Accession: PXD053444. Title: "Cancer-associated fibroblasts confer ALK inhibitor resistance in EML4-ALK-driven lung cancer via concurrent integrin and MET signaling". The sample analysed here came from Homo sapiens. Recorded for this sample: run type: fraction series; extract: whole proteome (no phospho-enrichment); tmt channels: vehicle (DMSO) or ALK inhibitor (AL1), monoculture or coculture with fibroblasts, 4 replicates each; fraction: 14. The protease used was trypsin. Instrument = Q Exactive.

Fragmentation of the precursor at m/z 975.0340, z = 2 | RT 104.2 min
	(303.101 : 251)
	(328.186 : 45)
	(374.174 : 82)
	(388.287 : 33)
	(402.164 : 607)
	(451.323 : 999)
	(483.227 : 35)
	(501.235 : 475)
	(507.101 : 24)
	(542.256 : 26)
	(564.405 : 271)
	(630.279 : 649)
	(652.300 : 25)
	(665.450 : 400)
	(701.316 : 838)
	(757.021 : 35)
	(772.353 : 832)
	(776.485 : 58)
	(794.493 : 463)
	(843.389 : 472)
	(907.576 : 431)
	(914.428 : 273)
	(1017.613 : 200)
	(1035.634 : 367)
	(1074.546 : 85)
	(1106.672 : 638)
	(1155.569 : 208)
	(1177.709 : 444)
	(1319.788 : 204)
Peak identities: 451.32 -> y1 +K[TMTpro]; 564.41 -> y2 +L; 665.45 -> y3 +T; 794.49 -> y4 +E; 907.58 -> y5 +L; 1035.63 -> y6 +Q; 1106.67 -> y7 +A; 1177.71 -> y8 +A; 1319.79 -> y10 +AA; 303.10 -> b2 +[Acetyl]-ME; 402.16 -> b3 +V; 501.24 -> b4 +V; 630.28 -> b5 +E; 701.32 -> b6 +A; 772.35 -> b7 +A; 843.39 -> b8 +A; 914.43 -> b9 +A; 1155.57 -> b11 +QL; 776.49 -> y4-H2O; 483.23 -> b4-H2O; 374.17 -> a3; 328.19 -> int EVV
Likeliest peptide: [Acetyl]-MEVVEAAAAQLETLK[TMTpro] [0.99]
Chemical formula: C79[13C]7H146N18[15N]2O28S
Mass error: +1.2 ppm
Bond coverage: 13 of 14
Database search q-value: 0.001
Protein: H/ACA ribonucleoprotein complex non-core subunit NAF1 (NAF1, Q96HR8)
Protein positions: 1-15
Order not shown by the fragments: M1-E2